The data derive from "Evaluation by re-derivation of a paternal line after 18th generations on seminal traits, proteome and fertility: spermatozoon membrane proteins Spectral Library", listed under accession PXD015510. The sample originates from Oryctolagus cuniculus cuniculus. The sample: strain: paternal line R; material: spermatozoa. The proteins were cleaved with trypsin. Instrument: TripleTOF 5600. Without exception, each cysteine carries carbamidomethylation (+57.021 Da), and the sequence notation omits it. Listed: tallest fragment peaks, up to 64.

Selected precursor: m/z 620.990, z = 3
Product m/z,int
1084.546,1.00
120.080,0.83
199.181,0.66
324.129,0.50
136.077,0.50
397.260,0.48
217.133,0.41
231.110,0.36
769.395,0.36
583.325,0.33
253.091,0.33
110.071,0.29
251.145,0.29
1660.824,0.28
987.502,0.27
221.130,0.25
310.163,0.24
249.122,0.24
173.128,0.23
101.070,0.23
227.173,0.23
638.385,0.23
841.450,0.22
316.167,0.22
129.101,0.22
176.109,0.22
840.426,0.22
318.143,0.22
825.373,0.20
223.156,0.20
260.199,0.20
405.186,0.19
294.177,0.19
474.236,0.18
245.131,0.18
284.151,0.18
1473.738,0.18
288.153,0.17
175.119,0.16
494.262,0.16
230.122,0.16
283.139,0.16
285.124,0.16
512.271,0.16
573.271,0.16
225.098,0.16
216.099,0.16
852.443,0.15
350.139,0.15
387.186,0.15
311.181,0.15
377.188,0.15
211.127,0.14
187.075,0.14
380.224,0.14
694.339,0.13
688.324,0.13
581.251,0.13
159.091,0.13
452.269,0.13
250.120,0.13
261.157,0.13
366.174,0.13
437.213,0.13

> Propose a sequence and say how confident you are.
LLFTSSQPFAWADHLK
Certainty: secure

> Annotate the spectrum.
101.070 immonium Q; 110.071 immonium H; 120.080 immonium F; 129.101 y1-H2O; 159.091 immonium W; 199.181 a2; 227.173 b2; 260.199 y2; 316.167 internal PFA; 324.129 internal ADH; 366.174 internal DHL; 380.224 y3-NH3; 397.260 y3; 437.213 internal ADHL; 494.262 y8^2; 583.325 y5; 769.395 y6; 840.426 y7; 987.502 y8; 1084.546 y9

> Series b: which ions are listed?
b2.

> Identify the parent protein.
DNA replication fork stabilization factor DONSON (DONSON, A0A5F9CIN1), residues 160 to 175; the same sequence is also encoded elsewhere (other genes: 1).